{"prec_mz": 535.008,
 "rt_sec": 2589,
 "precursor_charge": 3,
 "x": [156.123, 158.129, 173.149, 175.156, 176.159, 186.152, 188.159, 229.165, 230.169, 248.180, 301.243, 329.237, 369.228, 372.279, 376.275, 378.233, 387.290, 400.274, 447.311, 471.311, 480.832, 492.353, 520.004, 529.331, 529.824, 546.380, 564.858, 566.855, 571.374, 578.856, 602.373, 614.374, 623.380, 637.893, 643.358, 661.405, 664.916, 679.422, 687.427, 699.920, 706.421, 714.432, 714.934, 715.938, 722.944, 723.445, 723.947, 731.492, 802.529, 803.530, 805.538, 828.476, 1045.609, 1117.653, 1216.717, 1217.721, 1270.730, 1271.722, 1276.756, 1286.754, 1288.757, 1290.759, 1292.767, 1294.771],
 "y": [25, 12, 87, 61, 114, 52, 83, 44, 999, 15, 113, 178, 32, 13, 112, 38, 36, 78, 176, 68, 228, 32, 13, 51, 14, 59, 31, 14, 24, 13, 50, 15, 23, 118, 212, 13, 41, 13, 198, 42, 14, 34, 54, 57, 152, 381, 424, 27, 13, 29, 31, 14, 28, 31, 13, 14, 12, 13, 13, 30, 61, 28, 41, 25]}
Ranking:
1. (+229.16)-VAAGD(+57.02)K(+229.16)VAK(+229.16): 30%
2. (+229.16)-VAAD(+57.02)GK(+229.16)VAK(+229.16): 25%
The order of two neighbouring residues is in doubt.
Neutral mass: 1602.002 Da
Fragment matches for the first candidate:
* 376.275 = y1
* 447.311 = y2
* 546.380 = y3
* 566.855 = y6^2
* 602.373 = y7^2
* 637.893 = y8^2
* 329.237 = b1
* 400.274 = b2
* 471.311 = b3
* 578.856 = b7^2
* 614.374 = b8^2
* 301.243 = a1
* 372.279 = a2
* 230.169 = whole tag

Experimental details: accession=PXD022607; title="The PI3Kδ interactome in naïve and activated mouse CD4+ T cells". The biological source of the sample is Mus musculus. Sample conditions: material: CD4+ T cell blasts; extract: streptavidin affinity purification; mixed: p110δ-AviTag vs control pull-down, unstimulated vs TCR-stimulated. Cleaved with trypsin. For these measurements the instrument was Q Exactive Plus and fragmentation was done by HCD.